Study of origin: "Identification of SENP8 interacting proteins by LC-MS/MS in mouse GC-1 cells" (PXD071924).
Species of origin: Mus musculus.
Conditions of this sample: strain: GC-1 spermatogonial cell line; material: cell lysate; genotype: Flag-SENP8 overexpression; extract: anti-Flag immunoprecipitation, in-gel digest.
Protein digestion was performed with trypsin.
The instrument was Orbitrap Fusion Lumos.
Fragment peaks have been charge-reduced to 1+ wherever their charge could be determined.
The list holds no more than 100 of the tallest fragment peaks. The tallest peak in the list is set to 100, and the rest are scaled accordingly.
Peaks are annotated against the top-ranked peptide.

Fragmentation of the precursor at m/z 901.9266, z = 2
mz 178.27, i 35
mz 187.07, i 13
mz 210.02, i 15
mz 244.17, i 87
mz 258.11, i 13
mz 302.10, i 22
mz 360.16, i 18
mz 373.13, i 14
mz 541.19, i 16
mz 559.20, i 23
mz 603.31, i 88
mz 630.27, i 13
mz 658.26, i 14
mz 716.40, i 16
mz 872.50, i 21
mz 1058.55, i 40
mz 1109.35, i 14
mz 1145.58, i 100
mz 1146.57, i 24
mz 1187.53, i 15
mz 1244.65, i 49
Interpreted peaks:
ion	m/z
y2+	244.17
y5+	603.31
y6+	716.40
y8+	872.50
y10+	1058.55
y11+	1145.58
y12+	1244.65
b3+	258.11
b4+	373.13
b6+	559.20
b7+	658.26
b6-H2O+	541.19
a7+	630.27
internal-GE	187.07
internal-GED	302.10
internal-PFD	360.16
Peptide call: AGEDGEVSGEGVLPFDPK
Assignment confidence: 0.99
Not ruled out: none found
Modified residues: none | Calculated monoisotopic mass: 1801.8370 Da | Share of listed intensity explained: 84% | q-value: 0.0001 | Taxon: Mus musculus | Observed mass: 1801.839 Da | Order not fixed by the main ion series: A1-E3, G5-E6, G9-E10, G11-V12, P14-D16, P17-K18